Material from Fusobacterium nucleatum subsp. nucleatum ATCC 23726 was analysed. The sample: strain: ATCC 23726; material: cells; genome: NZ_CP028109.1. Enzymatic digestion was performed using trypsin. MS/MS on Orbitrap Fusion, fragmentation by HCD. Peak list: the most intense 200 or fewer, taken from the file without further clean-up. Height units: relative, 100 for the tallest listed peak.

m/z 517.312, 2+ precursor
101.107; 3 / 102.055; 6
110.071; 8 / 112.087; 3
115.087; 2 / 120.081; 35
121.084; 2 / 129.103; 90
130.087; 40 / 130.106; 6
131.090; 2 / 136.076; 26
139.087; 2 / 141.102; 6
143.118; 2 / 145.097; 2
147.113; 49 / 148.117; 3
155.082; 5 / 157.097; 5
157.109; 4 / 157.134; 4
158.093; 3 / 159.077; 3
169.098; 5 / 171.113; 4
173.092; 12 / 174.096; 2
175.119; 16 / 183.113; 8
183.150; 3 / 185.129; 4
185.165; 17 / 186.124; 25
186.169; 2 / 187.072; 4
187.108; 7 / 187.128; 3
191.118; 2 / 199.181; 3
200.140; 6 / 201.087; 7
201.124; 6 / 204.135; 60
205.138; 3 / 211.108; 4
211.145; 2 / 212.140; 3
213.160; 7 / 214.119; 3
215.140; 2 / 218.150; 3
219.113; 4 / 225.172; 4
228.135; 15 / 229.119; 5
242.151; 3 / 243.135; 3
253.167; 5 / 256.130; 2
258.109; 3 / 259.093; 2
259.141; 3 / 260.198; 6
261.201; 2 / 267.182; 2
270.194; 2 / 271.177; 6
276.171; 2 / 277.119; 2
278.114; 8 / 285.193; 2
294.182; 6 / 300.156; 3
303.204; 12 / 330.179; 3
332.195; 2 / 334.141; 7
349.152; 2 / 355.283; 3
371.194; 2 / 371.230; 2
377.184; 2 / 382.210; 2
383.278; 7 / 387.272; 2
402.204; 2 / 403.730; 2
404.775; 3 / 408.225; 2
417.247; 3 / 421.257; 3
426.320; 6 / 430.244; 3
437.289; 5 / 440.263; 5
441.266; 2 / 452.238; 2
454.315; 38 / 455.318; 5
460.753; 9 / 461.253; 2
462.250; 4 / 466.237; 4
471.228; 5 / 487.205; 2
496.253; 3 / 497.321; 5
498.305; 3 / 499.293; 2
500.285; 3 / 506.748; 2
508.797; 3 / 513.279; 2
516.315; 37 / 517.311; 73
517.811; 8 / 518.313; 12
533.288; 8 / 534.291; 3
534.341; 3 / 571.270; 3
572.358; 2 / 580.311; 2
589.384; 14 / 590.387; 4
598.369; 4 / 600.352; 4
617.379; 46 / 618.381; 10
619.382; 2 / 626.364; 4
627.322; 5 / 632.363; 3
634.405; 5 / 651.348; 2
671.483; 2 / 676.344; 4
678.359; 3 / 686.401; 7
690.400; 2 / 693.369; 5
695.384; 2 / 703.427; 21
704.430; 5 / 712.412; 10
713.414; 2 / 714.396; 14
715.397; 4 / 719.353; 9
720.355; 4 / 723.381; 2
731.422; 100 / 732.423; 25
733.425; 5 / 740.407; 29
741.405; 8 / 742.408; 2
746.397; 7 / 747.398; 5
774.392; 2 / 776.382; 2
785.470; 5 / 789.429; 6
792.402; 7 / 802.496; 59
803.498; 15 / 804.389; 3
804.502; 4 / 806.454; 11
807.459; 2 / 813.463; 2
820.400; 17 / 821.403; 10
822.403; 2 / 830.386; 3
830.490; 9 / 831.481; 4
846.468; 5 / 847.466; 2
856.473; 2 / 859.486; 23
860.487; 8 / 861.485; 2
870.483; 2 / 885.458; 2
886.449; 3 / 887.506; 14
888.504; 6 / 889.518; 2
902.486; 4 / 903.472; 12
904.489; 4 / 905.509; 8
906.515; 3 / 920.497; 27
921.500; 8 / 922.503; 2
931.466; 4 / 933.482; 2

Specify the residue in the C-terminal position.
Lysine (K).

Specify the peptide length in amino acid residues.
Residue count: 9.

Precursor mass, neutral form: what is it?
It comes to 1032.609 Da, via (m/z − 1.00728) × 2.

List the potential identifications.
RLLAYNVGK
Conf.: 99%

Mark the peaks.
101.107 is imm K | 112.087 is imm R-NH3 | 129.103 is y1-H2O+ | 130.087 is y1-NH3+ | 130.106 is y1-H2O+ iso1 | 131.090 is y1-NH3+ iso1 | 136.076 is imm Y | 147.113 is y1+ | 148.117 is y1+ iso1 | 186.124 is y2-H2O+ | 187.108 is y2-NH3+ | 204.135 is y2+ | 205.138 is y2+ iso1 | 253.167 is b2-NH3+ | 270.194 is b2+ | 285.193 is y3-H2O+ | 303.204 is y3+ | 349.152 is AYN internal | 355.283 is a3+ | 377.184 is YNV internal | 383.278 is b3+ | 417.247 is y4+ | 426.320 is a4+ | 437.289 is b4-NH3+ | 454.315 is b4+ | 455.318 is b4+ iso1 | 508.797 is p-NH3++ | 517.311 is p++ | 517.811 is p++ iso1 | 580.311 is y5+ | 589.384 is a5+ | 590.387 is a5+ iso1 | 600.352 is b5-NH3+ | 617.379 is b5+ | 618.381 is b5+ iso1 | 619.382 is b5+ iso2 | 651.348 is y6+ | 703.427 is a6+ | 704.430 is a6+ iso1 | 714.396 is b6-NH3+ | 715.397 is b6-NH3+ iso1 | 731.422 is b6+ | 732.423 is b6+ iso1 | 733.425 is b6+ iso2 | 802.496 is a7+ | 803.498 is a7+ iso1 | 804.502 is a7+ iso2 | 813.463 is b7-NH3+ | 830.490 is b7+ | 870.483 is b8-NH3+ | 887.506 is b8+ | 888.504 is b8+ iso1
Apparently also in the isolation window: VLTGEAGMVR (2+, m/z 516.78): 175.119 is y1+ | 213.160 is b2+ | 371.230 is b4+ | 462.250 is y4+ | 533.288 is y5+ | 719.353 is y7+ | 820.400 is y8+ | 933.482 is y9+